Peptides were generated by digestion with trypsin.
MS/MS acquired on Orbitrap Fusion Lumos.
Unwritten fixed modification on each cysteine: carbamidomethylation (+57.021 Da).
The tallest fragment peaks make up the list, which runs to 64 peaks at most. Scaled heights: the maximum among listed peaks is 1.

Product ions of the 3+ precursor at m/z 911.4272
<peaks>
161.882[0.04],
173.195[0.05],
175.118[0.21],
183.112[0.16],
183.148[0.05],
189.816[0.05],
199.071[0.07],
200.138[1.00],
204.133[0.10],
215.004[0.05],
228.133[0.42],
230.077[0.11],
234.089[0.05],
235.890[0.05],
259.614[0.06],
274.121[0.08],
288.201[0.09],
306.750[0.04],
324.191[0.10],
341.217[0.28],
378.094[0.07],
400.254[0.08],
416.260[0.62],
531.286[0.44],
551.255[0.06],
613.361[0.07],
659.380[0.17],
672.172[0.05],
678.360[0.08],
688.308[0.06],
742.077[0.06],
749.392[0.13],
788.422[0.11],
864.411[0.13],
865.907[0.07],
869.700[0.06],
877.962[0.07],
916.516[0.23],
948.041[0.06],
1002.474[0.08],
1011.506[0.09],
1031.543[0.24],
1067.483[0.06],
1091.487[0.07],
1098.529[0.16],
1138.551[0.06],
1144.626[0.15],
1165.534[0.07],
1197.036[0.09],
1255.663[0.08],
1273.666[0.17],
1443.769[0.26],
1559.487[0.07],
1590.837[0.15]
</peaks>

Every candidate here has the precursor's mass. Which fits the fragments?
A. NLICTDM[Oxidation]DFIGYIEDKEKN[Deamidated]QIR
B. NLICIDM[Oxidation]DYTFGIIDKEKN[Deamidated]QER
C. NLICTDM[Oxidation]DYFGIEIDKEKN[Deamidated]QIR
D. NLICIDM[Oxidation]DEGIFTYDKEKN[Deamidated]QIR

C = NLICTDM[Oxidation]DYFGIEIDKEKN[Deamidated]QIR. The b and y ions that match come to 11 for A, 5 for B, 14 for C and 11 for D.

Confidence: 0.90
Other possibilities: NLICTDM[Oxidation]DYFGIEIDKEKNQ[Deamidated]IR (prob. 0.05)
Fragment annotation, taking the likeliest candidate:
200.138 a2
416.260 y3
531.286 y4
228.133 b2
341.217 b3
1443.769 y12
1031.543 y8
916.516 y7
175.118 y1
659.380 y5
1273.666 y10
1590.837 y13
1144.626 y9
788.422 y6
324.191 b3-NH3
288.201 y2
1255.663 y10-H2O
274.121 internal IC
378.094 internal DM[Oxidation]D